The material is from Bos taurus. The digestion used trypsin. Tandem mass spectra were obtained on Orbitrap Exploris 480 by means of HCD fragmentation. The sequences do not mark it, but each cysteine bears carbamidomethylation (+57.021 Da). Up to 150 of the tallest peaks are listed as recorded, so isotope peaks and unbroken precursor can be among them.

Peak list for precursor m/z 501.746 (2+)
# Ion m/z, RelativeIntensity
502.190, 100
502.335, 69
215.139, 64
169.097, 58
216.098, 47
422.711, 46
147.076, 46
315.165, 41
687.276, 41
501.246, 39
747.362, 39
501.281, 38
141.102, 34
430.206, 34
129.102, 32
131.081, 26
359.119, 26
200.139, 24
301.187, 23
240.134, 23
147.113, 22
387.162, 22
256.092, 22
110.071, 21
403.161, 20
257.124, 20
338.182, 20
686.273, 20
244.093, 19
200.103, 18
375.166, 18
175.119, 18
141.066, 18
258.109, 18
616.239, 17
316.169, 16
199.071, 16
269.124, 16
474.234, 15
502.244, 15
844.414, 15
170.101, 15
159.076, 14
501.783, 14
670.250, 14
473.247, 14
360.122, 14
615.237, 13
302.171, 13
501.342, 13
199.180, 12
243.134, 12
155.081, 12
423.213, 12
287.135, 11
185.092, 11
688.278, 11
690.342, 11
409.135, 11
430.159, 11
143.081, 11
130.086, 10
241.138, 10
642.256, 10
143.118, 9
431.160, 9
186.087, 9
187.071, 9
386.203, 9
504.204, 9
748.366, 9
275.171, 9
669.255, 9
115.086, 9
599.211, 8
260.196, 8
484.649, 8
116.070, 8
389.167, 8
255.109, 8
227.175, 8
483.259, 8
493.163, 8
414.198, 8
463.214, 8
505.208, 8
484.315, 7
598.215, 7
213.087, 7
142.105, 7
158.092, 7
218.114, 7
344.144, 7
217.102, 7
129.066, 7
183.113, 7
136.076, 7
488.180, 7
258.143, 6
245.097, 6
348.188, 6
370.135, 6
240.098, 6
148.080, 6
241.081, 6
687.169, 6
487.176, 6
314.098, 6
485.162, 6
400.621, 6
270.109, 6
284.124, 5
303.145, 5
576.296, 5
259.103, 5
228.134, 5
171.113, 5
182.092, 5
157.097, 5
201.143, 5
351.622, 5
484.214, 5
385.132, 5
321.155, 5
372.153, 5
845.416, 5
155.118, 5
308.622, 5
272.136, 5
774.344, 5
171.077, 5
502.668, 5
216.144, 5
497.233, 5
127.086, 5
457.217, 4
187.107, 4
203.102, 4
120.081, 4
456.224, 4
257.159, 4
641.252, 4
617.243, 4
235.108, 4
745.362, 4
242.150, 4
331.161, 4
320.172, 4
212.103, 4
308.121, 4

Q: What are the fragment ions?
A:
- y1, 147.113
- y3, 348.188
- y4, 463.214
- y5, 576.296
- y6, 690.342
- y7, 747.362
- y8, 844.414
- y8++, 422.711
- b2, 159.076
- y1-H2O, 129.102
- y1-NH3, 130.086
- y3-NH3, 331.161
- y8-NH3++, 414.198
- b2-H2O, 141.066
- a2, 131.081
- a3, 228.134
- y8++ iso1, 423.213
- y7 iso1, 748.366
- y8 iso1, 845.416

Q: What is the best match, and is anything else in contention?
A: SAPGNLDNSK - high

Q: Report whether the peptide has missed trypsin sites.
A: No.

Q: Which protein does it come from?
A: Anion exchange protein (SLC4A7, A0A3Q1MXN1), residues 386 to 395.

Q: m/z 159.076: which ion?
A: m/z 159.076 corresponds to b2, i.e. the first 2 residues (SA), charge 1+.

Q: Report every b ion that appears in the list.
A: b2.